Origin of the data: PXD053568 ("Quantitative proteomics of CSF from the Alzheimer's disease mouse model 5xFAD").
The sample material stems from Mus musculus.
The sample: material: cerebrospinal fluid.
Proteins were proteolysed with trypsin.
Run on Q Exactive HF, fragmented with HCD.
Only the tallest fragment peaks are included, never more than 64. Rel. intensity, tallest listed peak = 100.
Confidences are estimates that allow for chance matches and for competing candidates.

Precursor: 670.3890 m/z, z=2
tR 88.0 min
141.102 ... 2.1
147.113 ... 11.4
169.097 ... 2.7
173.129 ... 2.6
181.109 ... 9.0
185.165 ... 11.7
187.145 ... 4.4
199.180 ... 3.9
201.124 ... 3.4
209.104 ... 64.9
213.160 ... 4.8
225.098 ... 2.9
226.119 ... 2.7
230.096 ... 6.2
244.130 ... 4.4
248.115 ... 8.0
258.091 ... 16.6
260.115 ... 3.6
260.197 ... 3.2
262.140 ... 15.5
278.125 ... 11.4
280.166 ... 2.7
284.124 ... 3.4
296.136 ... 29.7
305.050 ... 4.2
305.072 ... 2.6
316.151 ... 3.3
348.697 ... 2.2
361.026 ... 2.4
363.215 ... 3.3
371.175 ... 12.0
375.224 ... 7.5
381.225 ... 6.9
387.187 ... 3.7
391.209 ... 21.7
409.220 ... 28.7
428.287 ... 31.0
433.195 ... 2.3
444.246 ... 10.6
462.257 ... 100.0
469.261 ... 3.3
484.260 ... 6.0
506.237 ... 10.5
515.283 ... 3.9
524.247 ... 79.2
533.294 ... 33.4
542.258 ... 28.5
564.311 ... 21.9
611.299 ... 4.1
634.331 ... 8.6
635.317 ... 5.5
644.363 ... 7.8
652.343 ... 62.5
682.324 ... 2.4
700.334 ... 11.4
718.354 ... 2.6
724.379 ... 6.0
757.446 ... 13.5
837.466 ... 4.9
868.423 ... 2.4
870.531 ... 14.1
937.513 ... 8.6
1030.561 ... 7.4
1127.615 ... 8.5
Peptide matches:
1. VLPC[Carbamidomethyl]LITDPALK	very high
Chemical formula: C61H106N14O17S
Calculated mass: 1338.7581 Da
Precursor error: +4.0 ppm
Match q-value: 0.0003
Protein match: Macrophage colony-stimulating factor 1 receptor (Csf1r, P09581)
Protein positions: 124-135
Organism: Mus musculus
Specificity: one end was not made by the enzyme
Residues whose order the peaks leave open: V1-L2, T7-D8, P9-A10
Peak annotations:
ion	m/z
y1+	147.113
a2+	185.165
b2+	213.160
y2+	260.197
y4+	428.287
y10++	564.311
y6+	644.363
y7+	757.446
y8+	870.531
y9+	1030.561
y10+	1127.615